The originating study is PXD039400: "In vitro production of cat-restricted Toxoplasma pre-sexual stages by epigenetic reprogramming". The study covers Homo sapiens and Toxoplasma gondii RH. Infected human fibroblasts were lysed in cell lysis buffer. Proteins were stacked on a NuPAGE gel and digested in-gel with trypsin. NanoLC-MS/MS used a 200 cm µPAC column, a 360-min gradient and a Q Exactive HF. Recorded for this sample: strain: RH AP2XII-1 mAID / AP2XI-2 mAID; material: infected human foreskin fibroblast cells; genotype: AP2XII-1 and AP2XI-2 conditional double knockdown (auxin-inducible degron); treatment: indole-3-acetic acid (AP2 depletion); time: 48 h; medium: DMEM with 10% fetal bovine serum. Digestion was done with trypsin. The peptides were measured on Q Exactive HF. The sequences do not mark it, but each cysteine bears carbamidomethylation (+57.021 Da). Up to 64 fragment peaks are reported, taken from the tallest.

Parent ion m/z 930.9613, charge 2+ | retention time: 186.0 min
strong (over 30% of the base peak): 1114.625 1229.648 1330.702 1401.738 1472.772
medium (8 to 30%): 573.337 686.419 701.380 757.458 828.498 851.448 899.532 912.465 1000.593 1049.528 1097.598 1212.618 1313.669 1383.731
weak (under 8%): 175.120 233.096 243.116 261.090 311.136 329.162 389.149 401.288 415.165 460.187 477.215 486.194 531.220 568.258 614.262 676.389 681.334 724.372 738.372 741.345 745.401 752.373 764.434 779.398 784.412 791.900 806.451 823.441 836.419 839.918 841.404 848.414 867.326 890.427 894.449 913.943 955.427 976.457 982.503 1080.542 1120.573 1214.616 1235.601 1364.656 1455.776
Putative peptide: MEQAATDNTAAALGDLLR
Assignment confidence: high, 99%
Modifications: none | Formula: C76H129N23O29S | Bonds covered: 13 of 17 | Protein match: HEAT repeat-containing protein (BN1205_026320, B6KJ39) | Observed mass: 1859.908 Da
Annotated peaks: {"y1": 175.120, "a2": 233.096, "b2": 261.090, "b3": 389.149, "y3": 401.288, "b4": 460.187, "b5": 531.220, "y5": 573.337, "b6-H2O": 614.262, "y6": 686.419, "y7": 757.458, "y8": 828.498, "y9": 899.532, "y11-NH3": 1097.598, "y11": 1114.625, "y12-NH3": 1212.618, "y12": 1229.648, "y13-NH3": 1313.669, "y13": 1330.702, "y14-H2O": 1383.731, "y14": 1401.738, "y15": 1472.772}